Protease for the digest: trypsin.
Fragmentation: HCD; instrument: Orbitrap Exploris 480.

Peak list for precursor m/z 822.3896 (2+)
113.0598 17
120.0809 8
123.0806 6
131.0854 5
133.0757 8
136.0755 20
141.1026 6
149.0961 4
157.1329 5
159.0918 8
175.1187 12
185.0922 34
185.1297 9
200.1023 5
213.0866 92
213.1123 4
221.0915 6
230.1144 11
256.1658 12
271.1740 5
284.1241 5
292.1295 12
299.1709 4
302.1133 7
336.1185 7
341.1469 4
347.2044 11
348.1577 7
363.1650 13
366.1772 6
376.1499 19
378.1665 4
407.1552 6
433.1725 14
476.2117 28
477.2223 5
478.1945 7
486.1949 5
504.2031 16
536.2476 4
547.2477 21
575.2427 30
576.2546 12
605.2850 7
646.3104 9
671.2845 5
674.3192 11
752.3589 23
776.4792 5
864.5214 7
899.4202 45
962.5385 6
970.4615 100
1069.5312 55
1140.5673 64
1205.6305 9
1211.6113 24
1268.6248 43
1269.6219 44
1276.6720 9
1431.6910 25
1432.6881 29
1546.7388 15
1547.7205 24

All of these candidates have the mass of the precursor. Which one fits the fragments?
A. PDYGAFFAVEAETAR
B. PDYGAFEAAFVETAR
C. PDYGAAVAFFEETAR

The answer is C. Compare the matched b and y ions: 11 for A, 11 for B and 18 for C.

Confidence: 0.99
Peak labels: 120.0809 -> imm F, 136.0755 -> imm Y, 175.1187 -> y1+, 185.0922 -> a2+, 200.1023 -> int(GAA), 213.0866 -> b2+, 221.0915 -> int(YG), 292.1295 -> int(YGA), 299.1709 -> int(GAAV), 336.1185 -> int(DYG), 347.2044 -> y3+, 348.1577 -> a3+, 363.1650 -> int(YGAA), 376.1499 -> b3+, 407.1552 -> int(DYGA), 433.1725 -> b4+, 476.2117 -> a5+, 477.2223 -> y8-NH3++, 486.1949 -> b5-H2O+, 504.2031 -> b5+, 547.2477 -> a6+, 575.2427 -> b6+, 605.2850 -> y5+, 674.3192 -> b7+, 752.3589 -> y6+, 899.4202 -> y7+, 970.4615 -> y8+, 1069.5312 -> y9+, 1140.5673 -> y10+, 1211.6113 -> y11+, 1268.6248 -> y12+, 1269.6219 -> y12+ iso1, 1431.6910 -> y13+, 1432.6881 -> y13+ iso1, 1546.7388 -> y14+